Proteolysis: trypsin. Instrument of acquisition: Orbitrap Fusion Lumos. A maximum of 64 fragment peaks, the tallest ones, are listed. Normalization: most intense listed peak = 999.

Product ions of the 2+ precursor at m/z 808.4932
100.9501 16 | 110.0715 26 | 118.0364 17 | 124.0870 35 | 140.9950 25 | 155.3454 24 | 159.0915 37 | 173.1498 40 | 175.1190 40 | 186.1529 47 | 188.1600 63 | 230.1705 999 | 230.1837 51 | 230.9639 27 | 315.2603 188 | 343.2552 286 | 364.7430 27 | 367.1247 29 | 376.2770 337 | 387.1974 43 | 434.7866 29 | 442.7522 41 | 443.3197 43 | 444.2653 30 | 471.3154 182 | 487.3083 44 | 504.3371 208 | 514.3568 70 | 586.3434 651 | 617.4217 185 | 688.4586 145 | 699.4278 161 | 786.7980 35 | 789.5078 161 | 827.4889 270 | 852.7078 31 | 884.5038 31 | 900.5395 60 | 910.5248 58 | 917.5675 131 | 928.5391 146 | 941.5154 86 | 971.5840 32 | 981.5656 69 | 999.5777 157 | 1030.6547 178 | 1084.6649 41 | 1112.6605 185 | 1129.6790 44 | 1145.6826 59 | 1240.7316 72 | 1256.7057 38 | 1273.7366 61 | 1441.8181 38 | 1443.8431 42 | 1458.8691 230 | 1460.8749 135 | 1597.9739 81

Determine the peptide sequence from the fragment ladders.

Precursor (2+) at m/z 808.4932: neutral mass 1614.972 Da.

y ions: C-terminus first, starting mass water plus a proton (19.018):
y1 376.2770: +357.2592 = K(+229.16)
y2 504.3371: +128.0601 = Q
y3 617.4217: +113.0846 = L/I
y4 688.4586: +71.0369 = A
y5 789.5078: +101.0492 = T
y6 917.5675: +128.0597 = Q
y7 1030.6547: +113.0872 = L/I
y8 1145.6826: +115.0279 = D
y9 1273.7366: +128.0540 = Q
MH+ minus the last y ion: 342.24 = L/I with the terminal +229.16

b ladder, read from the N-terminal end, beginning with a proton (1.007):
b1 343.2552: +342.2479 = L/I with the terminal +229.16
b2 471.3154: +128.0602 = Q
b3 586.3434: +115.0280 = D
b4 699.4278: +113.0844 = L/I
b5 827.4889: +128.0611 = Q
b6 928.5391: +101.0502 = T
b7 999.5777: +71.0386 = A
b8 1112.6605: +113.0828 = L/I
b9 1240.7316: +128.0711 = Q
Beyond the last b ion, up to the whole peptide (MH+, less water): 357.24 = K(+229.16)

Matched peptide: [TMT6plex]-LQDLQTALQK[TMT6plex]. Calculated mass: 1614.971 Da. These steps cannot tell L from I.

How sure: firm
Assigned peaks: whole tag (230.17), a1 (315.26), b1 (343.26), y1 (376.28), a2 (443.32), b2 (471.32), y2-NH3 (487.31), y2 (504.34), b3 (586.34), y3 (617.42), y4 (688.46), b4 (699.43), y5 (789.51), b5 (827.49), y6-NH3 (900.54), b6-H2O (910.52), y6 (917.57), b6 (928.54), a7 (971.58), b7-H2O (981.57), b7 (999.58), y7 (1030.65), a8 (1084.66), b8 (1112.66), y8 (1145.68), b9 (1240.73), y9-NH3 (1256.71), y9 (1273.74)